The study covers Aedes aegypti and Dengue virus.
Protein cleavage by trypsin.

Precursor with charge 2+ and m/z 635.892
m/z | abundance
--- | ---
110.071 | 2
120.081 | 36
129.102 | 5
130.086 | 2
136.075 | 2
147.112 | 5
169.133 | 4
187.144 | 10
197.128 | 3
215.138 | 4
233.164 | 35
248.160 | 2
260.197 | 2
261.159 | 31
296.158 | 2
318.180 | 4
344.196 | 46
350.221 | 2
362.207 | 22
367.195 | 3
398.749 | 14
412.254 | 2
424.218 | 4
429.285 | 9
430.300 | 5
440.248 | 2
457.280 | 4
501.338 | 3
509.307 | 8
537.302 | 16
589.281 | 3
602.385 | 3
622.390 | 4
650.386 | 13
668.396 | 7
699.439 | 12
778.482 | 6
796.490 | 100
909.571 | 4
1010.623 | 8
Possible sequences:
- FLTIPPTAGILK - weak
- FLTIPPTAGIIK - weak
Mass alone cannot separate the I and L versions.
Measured neutral mass: 1269.769 Da
Explained peaks (first sequence):
- 147.112: y(1)
- 260.197: y(2)
- 430.300: y(4)
- 501.338: y(5)
- 602.385: y(6)
- 699.439: y(7)
- 350.221: y(7)^2
- 796.490: y(8)
- 398.749: y(8)^2
- 909.571: y(9)
- 1010.623: y(10)
- 261.159: b(2)
- 362.207: b(3)
- 129.102: y(1)-H2O
- 130.086: y(1)-NH3
- 778.482: y(8)-H2O
- 344.196: b(3)-H2O
- 457.280: b(4)-H2O
- 233.164: a(2)
- 187.144: int LT-CO
- 197.128: int LT-H2O
- 215.138: int LT
- 296.158: int PPT
- 367.195: int PPTA
- 424.218: int PPTAG
- 440.248: int PTAGI
- 537.302: int PPTAGI
- 120.081: imm. F